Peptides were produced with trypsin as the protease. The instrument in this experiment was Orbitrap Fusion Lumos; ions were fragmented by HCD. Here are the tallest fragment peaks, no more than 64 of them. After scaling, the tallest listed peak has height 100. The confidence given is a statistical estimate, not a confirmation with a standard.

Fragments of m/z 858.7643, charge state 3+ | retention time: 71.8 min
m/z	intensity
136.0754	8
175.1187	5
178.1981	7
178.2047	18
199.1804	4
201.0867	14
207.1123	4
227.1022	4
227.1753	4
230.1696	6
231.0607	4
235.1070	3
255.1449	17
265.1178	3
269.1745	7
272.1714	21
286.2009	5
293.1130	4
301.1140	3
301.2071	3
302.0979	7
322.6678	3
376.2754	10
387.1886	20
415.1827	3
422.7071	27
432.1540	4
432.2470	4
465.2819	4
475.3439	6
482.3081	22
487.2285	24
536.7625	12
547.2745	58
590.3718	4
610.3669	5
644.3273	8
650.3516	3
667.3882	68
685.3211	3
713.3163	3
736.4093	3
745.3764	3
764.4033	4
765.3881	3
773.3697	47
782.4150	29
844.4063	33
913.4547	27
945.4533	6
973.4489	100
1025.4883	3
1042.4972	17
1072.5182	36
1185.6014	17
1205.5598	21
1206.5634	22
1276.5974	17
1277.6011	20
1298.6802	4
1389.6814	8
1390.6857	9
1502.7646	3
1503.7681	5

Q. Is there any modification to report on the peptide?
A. Yes, specifically a TMT 6/10/11-plex tag on the N-terminus and deamidation on N15.

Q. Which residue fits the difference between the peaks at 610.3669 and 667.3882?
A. The observed gap, 57.0213, agrees with the residue mass of glycine (G), 57.0215.

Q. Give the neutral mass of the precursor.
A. 2573.271 Da = 3 × (m/z − 1.00728).

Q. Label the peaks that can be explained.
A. 136.0754: immonium Y | 175.1187: y1 | 199.1804: int LL-CO | 201.0867: int EA | 207.1123: int AY-CO | 227.1022: int PE | 227.1753: int LL | 230.1696: tag ion | 235.1070: int AY | 255.1449: y2-NH3 | 265.1178: int YE-CO | 272.1714: y2 | 293.1130: int YE | 301.1140: int N[+0.9840]GQ | 301.2071: b1 | 432.1540: int MN[+0.9840]GQ | 432.2470: b2 | 465.2819: y4-NH3 | 482.3081: y4 | 547.2745: b3 | 610.3669: y5 | 644.3273: b4 | 667.3882: y6 | 745.3764: a5 | 765.3881: y7-NH3 | 773.3697: b5 | 782.4150: y7 | 844.4063: b6 | 913.4547: y8 | 945.4533: a7 | 973.4489: b7 | 1042.4972: y9 | 1072.5182: b8 | 1185.6014: b9 | 1205.5598: y10 | 1206.5634: y10 13C | 1276.5974: y11 | 1277.6011: y11 13C | 1298.6802: b10 | 1389.6814: y12 | 1390.6857: y12 13C | 1502.7646: y13

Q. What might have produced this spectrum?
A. [+229.1629]-AMDPEAEVLLAYEMN[+0.9840]GQPLPR
ID confidence: high
Also possible: none

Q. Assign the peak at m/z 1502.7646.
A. Identity of m/z 1502.7646: y13 - the last 13 residues (LLAYEMNGQPLPR), charge 1+.